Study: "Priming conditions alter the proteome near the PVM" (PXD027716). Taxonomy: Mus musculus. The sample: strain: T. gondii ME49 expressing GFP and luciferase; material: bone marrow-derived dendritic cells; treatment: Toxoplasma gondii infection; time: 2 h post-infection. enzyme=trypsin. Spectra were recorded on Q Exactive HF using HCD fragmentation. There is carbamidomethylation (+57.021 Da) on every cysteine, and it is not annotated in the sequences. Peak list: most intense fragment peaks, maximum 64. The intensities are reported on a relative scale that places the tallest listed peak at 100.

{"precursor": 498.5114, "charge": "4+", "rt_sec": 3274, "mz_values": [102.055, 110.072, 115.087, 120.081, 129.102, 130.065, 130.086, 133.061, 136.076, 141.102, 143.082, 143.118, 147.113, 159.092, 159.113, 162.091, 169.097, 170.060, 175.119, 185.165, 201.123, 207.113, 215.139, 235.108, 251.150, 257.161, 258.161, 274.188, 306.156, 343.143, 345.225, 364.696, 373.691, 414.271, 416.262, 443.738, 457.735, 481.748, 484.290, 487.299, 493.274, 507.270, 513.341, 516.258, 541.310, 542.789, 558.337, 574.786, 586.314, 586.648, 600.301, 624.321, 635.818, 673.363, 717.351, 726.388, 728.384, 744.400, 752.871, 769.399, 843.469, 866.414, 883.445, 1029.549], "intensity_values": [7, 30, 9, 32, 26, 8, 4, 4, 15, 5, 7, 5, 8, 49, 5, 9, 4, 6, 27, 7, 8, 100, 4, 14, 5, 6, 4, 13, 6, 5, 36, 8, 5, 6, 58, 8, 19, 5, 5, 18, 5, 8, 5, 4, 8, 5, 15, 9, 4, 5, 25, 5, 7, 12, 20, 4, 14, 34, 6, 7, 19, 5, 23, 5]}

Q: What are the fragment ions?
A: 175.119 -> y(1) +R | 274.188 -> y(2) +V | 345.225 -> y(3) +A | 416.262 -> y(4) +A | 487.299 -> y(5) +A | 558.337 -> y(6) +A | 673.363 -> y(7) +D | 744.400 -> y(8) +A | 843.469 -> y(9) +V | 1029.549 -> y(10) +W | 726.388 -> y(14)(2+) | 586.314 -> y(17)(3+) +PAH | 235.108 -> b(2) +SF | 481.748 -> b(9)(2+) | 574.786 -> b(10)(2+) +W | 624.321 -> b(11)(2+) +V | 717.351 -> b(13)(2+) +AD | 752.871 -> b(14)(2+) +A | 257.161 -> y(2)-17 | 541.310 -> y(6)-17 | 207.113 -> a(2) | 115.087 -> internal AA-28 | 141.102 -> internal PA-28 | 143.082 -> internal AA | 169.097 -> internal PA | 251.150 -> internal HL | 306.156 -> internal PAH | 110.072 -> imm H | 120.081 -> imm F | 159.092 -> imm W | 586.648 -> y(17)(3+) M+1

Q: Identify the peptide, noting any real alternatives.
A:
#1 SFPAHLATHWVADAAAAVR (prob. 99%)